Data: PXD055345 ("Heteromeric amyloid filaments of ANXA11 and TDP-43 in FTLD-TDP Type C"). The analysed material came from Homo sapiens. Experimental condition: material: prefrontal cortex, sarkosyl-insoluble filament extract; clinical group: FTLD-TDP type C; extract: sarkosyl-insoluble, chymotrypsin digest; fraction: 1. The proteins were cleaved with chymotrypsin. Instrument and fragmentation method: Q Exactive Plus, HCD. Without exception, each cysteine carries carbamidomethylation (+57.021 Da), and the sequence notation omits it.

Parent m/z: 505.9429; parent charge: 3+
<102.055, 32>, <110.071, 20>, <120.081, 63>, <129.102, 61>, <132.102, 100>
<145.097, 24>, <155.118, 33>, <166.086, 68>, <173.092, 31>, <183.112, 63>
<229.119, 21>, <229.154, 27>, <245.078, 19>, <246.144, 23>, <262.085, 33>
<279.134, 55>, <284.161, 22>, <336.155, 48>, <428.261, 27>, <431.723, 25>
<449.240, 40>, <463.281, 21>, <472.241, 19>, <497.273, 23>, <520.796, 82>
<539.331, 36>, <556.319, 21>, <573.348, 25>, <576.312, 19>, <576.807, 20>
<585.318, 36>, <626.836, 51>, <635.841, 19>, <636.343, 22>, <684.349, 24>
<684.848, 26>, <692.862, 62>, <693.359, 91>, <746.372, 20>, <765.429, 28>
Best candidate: ATVRQKLQDETNL [firm, 99%]
Theoretical neutral mass: 1514.8053 Da
Precursor mass error: +1.1 ppm
Share of listed intensity explained: 53%
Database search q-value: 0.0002
From protein: Glial fibrillary acidic protein (GFAP, P14136)
Location: 149-161
Species: Homo sapiens
Residues whose order the peaks leave open: A1-T2, V3-R4, K6-Q8
Labelled peaks: 132.102 = y(1), 246.144 = y(2), 173.092 = b(2), 428.261 = b(4), 556.319 = b(5), 463.281 = b(8)^2, 520.796 = b(9)^2, 585.318 = b(10)^2, 635.841 = b(11)^2, 692.862 = b(12)^2, 229.119 = y(2)-17, 472.241 = y(8)-17^2, 576.312 = b(10)-18^2, 576.807 = b(10)-17^2, 626.836 = b(11)-18^2, 684.349 = b(12)-17^2, 145.097 = a(2), 245.078 = int DE, 102.055 = immonium E, 636.343 = b(11)^2 iso1, 684.848 = b(12)-17^2 iso1, 693.359 = b(12)^2 iso1